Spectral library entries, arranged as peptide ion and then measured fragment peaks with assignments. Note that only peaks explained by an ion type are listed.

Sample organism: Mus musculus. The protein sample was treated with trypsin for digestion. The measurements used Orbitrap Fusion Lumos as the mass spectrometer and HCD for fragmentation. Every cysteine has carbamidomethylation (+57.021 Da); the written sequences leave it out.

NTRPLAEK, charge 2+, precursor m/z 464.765
129.10 65 y1-H2O+
130.09 61 y1-NH3+
130.11 7 y1-H2O+ 13C
147.11 74 y1+
188.10 9 a2+
201.09 5 int(AE)
211.15 6 int(PL)
216.10 8 b2+
258.14 40 y2-H2O+
276.16 15 y2+
347.19 17 y3+
355.17 6 b3-NH3+
372.20 33 b3+
411.22 6 int(PLAE)
455.75 16 precursor-H2O++
456.25 21 precursor-NH3++
554.34 23 a5+
557.33 22 y5+
582.34 33 b5+
625.38 53 a6+
636.35 13 b6-NH3+
653.37 100 b6+
696.40 6 y6-NH3+
713.43 10 y6+
754.42 86 a7+
765.38 12 b7-NH3+
782.41 96 b7+
814.48 8 y7+
Assignment confidence: near certain, 99%